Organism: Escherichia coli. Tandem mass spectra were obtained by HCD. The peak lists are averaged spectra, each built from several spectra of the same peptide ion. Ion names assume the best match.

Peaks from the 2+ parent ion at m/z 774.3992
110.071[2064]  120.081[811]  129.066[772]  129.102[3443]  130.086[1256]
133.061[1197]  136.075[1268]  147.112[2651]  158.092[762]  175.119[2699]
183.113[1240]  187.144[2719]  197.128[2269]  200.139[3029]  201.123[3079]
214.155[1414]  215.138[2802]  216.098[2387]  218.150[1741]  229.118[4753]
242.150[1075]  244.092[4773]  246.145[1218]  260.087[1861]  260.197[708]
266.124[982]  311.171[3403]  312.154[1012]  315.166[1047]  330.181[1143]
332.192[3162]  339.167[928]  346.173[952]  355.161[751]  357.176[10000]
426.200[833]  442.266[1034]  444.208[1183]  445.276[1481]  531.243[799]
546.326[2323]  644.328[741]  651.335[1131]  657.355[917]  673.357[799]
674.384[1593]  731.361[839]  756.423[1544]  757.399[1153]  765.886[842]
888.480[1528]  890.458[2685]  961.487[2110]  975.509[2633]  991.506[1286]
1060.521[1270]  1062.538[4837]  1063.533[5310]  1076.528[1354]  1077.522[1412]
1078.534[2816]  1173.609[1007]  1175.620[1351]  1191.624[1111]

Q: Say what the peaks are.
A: 147.112 [y1 +K] | 218.150 [y2 +A] | 332.192 [y3 +N] | 445.276 [y4 +L] | 546.326 [y5 +T] | 674.384 [y6 +Q] | 888.480 [y8 +DV] | 975.509 [y9 +S] | 1062.538 [y10 +S] | 1191.624 [y11 +L(ox)] | 229.118 [b2 +ID] | 357.176 [b3 +Q] | 129.102 [y1-H2O] | 130.086 [y1-NH3] | 200.139 [y2-H2O] | 315.166 [y3-NH3] | 657.355 [y6-NH3] | 756.423 [y7-NH3] | 1173.609 [y11-H2O] | 651.335 [y12-H2O²⁺] | 339.167 [b3-H2O] | 201.123 [a2] | 765.886 [p-NH3²⁺] | 187.144 [internal-TL-CO] | 197.128 [internal-TL-H2O] | 215.138 [internal-TL] | 216.098 [internal-DQ-CO] | 244.092 [internal-DQ] | 442.266 [internal-VQTL] | 444.208 [internal-DVQT] | 1063.533 [y10 13C]

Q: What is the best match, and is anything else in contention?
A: IDQL(ox)SSDVQTLNAK [0.99]

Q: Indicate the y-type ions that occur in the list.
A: y1, y2, y3, y4, y5, y6, y8, y9, y10 and y11.

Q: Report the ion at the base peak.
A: m/z 357.176 is due to b3, that is, the first 3 residues (IDQ), charge 1+.

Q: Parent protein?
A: Major outer membrane lipoprotein Lpp (lpp, P69776), residues 27 to 40.

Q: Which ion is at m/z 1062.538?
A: The ion y10 accounts for m/z 1062.538: the last 10 residues (SSDVQTLNAK), charge 1+.